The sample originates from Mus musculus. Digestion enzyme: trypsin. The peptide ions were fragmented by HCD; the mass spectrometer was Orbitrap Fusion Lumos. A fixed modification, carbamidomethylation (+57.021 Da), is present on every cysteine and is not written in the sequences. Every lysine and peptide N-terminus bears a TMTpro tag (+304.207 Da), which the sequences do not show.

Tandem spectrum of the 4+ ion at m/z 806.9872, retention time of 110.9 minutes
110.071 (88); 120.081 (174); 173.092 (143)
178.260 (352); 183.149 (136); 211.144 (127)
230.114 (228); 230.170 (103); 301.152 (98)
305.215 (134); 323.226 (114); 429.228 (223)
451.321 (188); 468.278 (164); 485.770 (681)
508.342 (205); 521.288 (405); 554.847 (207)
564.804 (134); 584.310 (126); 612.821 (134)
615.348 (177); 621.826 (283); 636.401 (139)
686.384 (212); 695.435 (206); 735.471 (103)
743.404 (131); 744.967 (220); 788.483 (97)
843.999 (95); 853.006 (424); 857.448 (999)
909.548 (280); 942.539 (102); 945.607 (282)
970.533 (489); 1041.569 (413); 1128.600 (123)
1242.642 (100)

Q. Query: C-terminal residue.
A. Lysine, symbol K.

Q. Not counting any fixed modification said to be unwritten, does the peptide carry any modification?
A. Modifications to report: none.

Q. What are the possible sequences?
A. EIEKPIAVSELFTTLPIVQGK
ID confidence: 99%

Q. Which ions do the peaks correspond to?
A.
mz,ion
451.32,y1
508.34,y2
636.40,y3
735.47,y4
945.61,y6
554.85,b4^2
695.44,b7^2
744.97,b8^2
788.48,b9^2
853.01,b10^2
909.55,b11^2
844.00,b10-18^2
120.08,immonium F
305.22,cleaved tag